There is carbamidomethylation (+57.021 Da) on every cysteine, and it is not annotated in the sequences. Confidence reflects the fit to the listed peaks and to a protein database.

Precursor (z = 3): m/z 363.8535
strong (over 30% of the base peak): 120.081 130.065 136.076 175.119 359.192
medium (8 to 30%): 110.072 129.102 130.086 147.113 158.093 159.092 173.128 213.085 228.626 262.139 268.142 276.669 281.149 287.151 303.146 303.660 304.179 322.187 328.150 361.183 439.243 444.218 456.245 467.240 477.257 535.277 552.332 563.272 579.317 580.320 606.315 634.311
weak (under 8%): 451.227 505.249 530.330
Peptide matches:
1. YRGWAPPDK (confidence 99%)
Modifications: none | Chemical formula: C51H72N14O13 | Mass error: -1.5 ppm | Bonds covered: 5 of 8 | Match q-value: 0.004 | Cleavage: one end was not made by the enzyme | Residues the ladder does not order: Y1-W4
Assignments:
129.102 → y1-18
130.086 → y1-17
136.076 → Y immonium
147.113 → y1
159.092 → W immonium
228.626 → y4(2+)
262.139 → y2
303.146 → b2-17
359.192 → y3
456.245 → y4
535.277 → a4
563.272 → b4
606.315 → a5
634.311 → b5

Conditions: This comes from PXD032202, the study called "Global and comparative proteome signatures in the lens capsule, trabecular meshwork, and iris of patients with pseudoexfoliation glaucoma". Source species: Homo sapiens. The proteins had been digested by trypsin. These are HCD spectra acquired on Q Exactive.